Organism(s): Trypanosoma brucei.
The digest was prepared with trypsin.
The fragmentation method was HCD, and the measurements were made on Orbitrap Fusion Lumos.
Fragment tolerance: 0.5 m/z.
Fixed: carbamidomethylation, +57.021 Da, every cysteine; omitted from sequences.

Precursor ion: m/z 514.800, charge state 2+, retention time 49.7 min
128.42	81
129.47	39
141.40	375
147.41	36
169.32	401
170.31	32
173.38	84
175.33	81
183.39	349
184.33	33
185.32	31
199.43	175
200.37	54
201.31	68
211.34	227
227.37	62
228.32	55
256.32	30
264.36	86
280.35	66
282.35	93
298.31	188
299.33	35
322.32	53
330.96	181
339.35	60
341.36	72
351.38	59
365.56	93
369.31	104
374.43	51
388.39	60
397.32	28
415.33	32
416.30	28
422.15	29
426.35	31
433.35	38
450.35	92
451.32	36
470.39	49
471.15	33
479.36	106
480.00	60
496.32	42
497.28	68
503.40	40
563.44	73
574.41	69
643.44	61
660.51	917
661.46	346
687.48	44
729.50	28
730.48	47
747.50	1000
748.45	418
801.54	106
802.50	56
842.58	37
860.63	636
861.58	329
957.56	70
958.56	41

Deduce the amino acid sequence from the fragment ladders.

The precursor m/z of 514.800 at charge 2+ translates to a neutral mass of 1027.585 Da.

y series (read from the C-terminus; start 19.018, water plus a proton):
y1 175.33: +156.31 = R
y2 322.32: +146.99 = F
y3 450.35: +128.03 = K/Q
y4 563.44: +113.09 = L/I
y5 660.51: +97.07 = P
y6 747.50: +86.99 = S
y7 860.63: +113.13 = L/I
From the last y ion to the whole peptide (MH+): 167.96 = perhaps A + P (order unknown)

The b ions, taken from the N-terminus, build up from a proton (1.007):
b2 169.32: +168.31 = perhaps A + P (order unknown)
b3 282.35: +113.03 = L/I
b4 369.31: +86.96 = S

Together the steps give {168.31}LSPL(K/Q)FR, with each open stretch written as its mass. L stands for leucine or isoleucine, which have the same mass.

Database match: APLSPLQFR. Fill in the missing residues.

- AP: calculated 168.090, observed 168.31
Total: 1027.581 Da calculated, 1027.585 Da from the precursor.

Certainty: high, 99%
Assignments:
- y1 +R, 175.33
- y2 +F, 322.32
- y3 +Q, 450.35
- y4 +L, 563.44
- y5 +P, 660.51
- y5(2+), 330.96
- y6 +S, 747.50
- y6(2+), 374.43
- y7 +L, 860.63
- y8(2+) +P, 479.36
- b2 +AP, 169.32
- b3 +L, 282.35
- b4 +S, 369.31
- y3-NH3, 433.35
- y5-NH3, 643.44
- y6-H2O, 729.50
- y6-NH3, 730.48
- y6-H2O(2+), 365.56
- y7-H2O, 842.58
- b3-H2O, 264.36
- b4-H2O, 351.38
- a2, 141.40
- a4, 341.36
- y3+i, 451.32
- y5+i, 661.46
- y6+i, 748.45
- y7+i, 861.58